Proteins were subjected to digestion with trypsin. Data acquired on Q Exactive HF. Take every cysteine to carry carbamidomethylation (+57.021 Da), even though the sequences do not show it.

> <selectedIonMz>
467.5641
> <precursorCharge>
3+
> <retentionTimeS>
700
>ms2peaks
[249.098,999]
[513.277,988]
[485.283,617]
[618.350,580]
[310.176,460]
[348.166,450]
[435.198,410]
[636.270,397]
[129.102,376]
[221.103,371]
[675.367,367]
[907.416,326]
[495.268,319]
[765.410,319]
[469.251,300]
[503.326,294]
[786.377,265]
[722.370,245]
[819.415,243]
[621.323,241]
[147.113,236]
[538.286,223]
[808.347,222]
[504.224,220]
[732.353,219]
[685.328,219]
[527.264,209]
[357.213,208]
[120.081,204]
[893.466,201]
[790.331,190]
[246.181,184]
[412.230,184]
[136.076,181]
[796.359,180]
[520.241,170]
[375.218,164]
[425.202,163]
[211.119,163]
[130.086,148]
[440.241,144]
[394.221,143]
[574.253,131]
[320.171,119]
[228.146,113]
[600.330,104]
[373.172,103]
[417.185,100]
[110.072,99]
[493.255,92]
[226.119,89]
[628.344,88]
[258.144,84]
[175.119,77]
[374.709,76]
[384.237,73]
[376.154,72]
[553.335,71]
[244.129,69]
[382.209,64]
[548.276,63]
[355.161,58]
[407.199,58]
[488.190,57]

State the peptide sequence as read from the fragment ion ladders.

The neutral mass is 1399.670 Da for the 3+ precursor at m/z 467.5641.

y ions: C-terminus first, starting mass water plus a proton (19.018):
y1 147.113: +128.095 = K
y2 246.181: +99.068 = V
y3 375.218: +129.037 = E
y4 503.326: +128.108 = K
y5 618.350: +115.024 = D
y6 765.410: +147.060 = F
What is left from the last y ion to MH+: 635.27 = unidentified residues

From a start of one proton (1.007), the b ions read from the N-terminal end:
b2 249.098: +248.091 = a gap, perhaps M(+15.99) + T
b3 348.166: +99.068 = V
b4 435.198: +87.032 = S
b6 636.270: +201.072 = a gap, perhaps N + S

Together the steps give <gap 248.091>VS<gap 201.072>FDKEVK, with each open stretch written as its mass.

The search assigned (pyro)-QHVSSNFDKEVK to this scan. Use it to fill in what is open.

- (pyro)-QH: calculated 248.091, observed 248.091
- SN: calculated 201.075, observed 201.072
Total: 1399.673 Da calculated, 1399.670 Da from the precursor.

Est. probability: 0.99
Annotated peaks:
- H immonium, 110.072
- F immonium, 120.081
- y1-H2O, 129.102
- y1-NH3, 130.086
- y1, 147.113
- a2, 221.103
- int. DK, 244.129
- y2, 246.181
- b2, 249.098
- int. KE, 258.144
- a3, 320.171
- b3, 348.166
- int. DKE-H2O, 355.161
- y3-H2O, 357.213
- int. DKE, 373.172
- y3, 375.218
- b4-H2O, 417.185
- b4, 435.198
- y7 2+, 440.241
- y4, 503.326
- b5-H2O, 504.224
- int. FDKE, 520.241
- y9 2+, 527.264
- y5-H2O, 600.330
- y5, 618.350
- b6, 636.270
- y6, 765.410